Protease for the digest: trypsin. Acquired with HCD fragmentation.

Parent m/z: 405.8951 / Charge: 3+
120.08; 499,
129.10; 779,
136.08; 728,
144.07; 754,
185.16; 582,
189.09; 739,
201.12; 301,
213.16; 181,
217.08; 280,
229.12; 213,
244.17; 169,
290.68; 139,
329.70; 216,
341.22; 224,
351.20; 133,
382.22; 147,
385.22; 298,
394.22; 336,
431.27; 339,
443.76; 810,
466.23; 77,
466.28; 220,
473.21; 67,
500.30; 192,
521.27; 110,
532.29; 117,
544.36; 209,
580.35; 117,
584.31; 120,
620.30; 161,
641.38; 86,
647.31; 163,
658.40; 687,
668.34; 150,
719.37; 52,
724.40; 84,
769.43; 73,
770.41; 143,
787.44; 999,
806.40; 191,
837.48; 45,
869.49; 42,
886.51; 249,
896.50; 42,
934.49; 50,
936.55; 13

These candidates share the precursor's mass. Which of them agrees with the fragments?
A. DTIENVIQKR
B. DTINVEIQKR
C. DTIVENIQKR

It is C, DTIVENIQKR. Matched b and y ions stand at 7 for A, 7 for B and 10 for C.

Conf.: 99%
Ion assignments:
  431.27 y_3
  544.36 y_4
  658.40 y_5
  329.70 y_5++
  787.44 y_6
  394.22 y_6++
  886.51 y_7
  443.76 y_7++
  500.30 y_8++
  217.08 b_2
  641.38 y_5-NH3
  769.43 y_6-H2O
  770.41 y_6-NH3
  385.22 y_6-H2O++
  869.49 y_7-NH3
  189.09 a_2
  185.16 internal-IV-CO
  201.12 internal-VE-CO
  213.16 internal-IV
  229.12 internal-VE